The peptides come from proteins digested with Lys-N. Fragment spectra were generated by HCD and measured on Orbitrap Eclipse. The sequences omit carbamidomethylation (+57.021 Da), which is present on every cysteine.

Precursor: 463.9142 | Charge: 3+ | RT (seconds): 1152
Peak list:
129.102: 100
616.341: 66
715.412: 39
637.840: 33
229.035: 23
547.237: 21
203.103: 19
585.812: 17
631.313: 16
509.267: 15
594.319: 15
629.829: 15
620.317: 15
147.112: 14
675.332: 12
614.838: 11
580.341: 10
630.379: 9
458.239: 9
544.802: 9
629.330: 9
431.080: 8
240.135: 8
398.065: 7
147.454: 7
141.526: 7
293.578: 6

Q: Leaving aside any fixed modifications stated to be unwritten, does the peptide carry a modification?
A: None to report.

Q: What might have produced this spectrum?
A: KESSDKVSRVASP - high

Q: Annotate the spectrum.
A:
203.103 y2
240.135 b2-H2O
458.239 precursor-NH3^3
509.267 b9^2
547.237 b5
585.812 b11-NH3^2
594.319 b11^2
616.341 y6
629.330 b12-NH3^2
637.840 b12^2
675.332 b6
715.412 y7

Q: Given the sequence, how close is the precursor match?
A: Against the calculated m/z of 463.9159, the error is -3.7 ppm.

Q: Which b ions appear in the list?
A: b5, b6, b9, b11 and b12.

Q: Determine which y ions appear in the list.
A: y2, y6 and y7.